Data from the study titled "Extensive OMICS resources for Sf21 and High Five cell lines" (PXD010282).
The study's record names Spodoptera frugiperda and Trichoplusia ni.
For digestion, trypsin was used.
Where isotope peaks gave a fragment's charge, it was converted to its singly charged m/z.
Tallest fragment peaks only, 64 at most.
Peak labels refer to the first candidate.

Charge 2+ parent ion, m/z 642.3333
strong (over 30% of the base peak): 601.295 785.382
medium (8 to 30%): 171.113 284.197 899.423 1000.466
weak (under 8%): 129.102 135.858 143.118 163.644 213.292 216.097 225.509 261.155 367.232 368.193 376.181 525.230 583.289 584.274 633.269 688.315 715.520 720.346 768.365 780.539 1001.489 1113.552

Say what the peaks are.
[(129.102, "y1-H2O"), (143.118, "a2"), (171.113, "b2"), (216.097, "internal TN"), (261.155, "y2"), (284.197, "b3"), (367.232, "b4-H2O"), (376.181, "y3"), (525.230, "internal PSPQD"), (583.289, "y5-H2O"), (584.274, "y5-NH3"), (601.295, "y5"), (688.315, "y6"), (768.365, "y7-NH3"), (785.382, "y7"), (899.423, "y8"), (1000.466, "y9"), (1113.552, "y10")]

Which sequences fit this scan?
VALTNPSPQDNK, probability 0.99

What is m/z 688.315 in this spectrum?
Peak m/z 688.315 -> y6: the last 6 residues (SPQDNK), charge 1+.

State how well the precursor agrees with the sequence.
theoretical_mz=642.3331; error=+0.2 ppm.

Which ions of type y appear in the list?
y2, y3, y5, y6, y7, y8, y9 and y10.